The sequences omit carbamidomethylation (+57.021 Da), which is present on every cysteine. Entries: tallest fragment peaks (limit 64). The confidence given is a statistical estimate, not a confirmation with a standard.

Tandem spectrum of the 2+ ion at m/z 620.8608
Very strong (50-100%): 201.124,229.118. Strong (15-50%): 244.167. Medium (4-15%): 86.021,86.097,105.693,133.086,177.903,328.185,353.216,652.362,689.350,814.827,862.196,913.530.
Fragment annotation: 244.167 -> y2 +PK, 913.530 -> y9, 229.118 -> b2 +DL, 328.185 -> b3 +V, 201.124 -> a2, 86.097 -> Imm-L/I
Top hit: DLVAEGVLTVPK [90%]
PTMs: none | Chemical formula: C56H97N13O18 | Calculated mass: 1239.7075 Da | Mass error: -0.3 ppm | Share of listed intensity explained: 74% | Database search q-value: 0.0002 | Protein: Uncharacterized protein (BJF96_g3325, A0A2J8C9M3) | Position in protein: 609-620 | Measured neutral mass: 1239.707 Da

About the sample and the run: Sample source (organism): Verticillium dahliae JR2. The study examines how the transcription factor Vta3 of the tomato wilt fungus Verticillium dahliae controls virulence genes and the regulator Mtf1. For proteomics, GFP-Trap pull-downs from the wild type, a free-GFP strain and a Vta3-GFP strain tested whether Mtf1 co-purifies with Vta3. Conditions of this sample: strain: JR2; material: mycelium; medium: potato dextrose medium; time: 5 days growth; extract: GFP-Trap pull-down eluate. The sample was digested using trypsin. Spectra from Q Exactive HF. The software merged each recognised isotope cluster into one peak at charge 1.